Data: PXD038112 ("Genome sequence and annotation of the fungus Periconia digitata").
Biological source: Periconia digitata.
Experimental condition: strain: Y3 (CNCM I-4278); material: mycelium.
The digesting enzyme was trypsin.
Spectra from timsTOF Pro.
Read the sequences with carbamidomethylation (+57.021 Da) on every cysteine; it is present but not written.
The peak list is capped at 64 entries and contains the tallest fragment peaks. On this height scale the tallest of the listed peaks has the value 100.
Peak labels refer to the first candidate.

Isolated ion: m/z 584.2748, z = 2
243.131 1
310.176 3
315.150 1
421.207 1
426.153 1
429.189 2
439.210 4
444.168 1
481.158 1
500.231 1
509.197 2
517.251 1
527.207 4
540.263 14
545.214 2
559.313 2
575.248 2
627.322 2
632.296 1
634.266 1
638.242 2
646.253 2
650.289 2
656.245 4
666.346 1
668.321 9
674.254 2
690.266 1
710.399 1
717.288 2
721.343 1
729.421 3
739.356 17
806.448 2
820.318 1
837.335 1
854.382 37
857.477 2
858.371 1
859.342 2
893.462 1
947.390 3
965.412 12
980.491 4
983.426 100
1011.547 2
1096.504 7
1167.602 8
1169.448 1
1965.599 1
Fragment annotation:
* 243.131 = internal IE
* 310.176 = y2
* 421.207 = y3-H2O
* 429.189 = b4
* 439.210 = y3
* 444.168 = internal EDAQ
* 500.231 = b5
* 540.263 = y4
* 668.321 = y5
* 721.343 = y6-H2O
* 739.356 = y6
* 854.382 = y7
* 858.371 = b8
* 965.412 = y8-H2O
* 983.426 = y8
* 1096.504 = y9
Likeliest peptide: AIEDAQTEYK
Posterior probability: 99%
Modified residues: none
Chemical formula: C50H78N12O20
Theoretical neutral mass: 1166.5455 Da
Mass error: -9.0 ppm
Backbone bonds with an ion: 8 of 9
Organism: Periconia digitata
Observed mass: 1166.535 Da
Order taken from the database: Y9-K10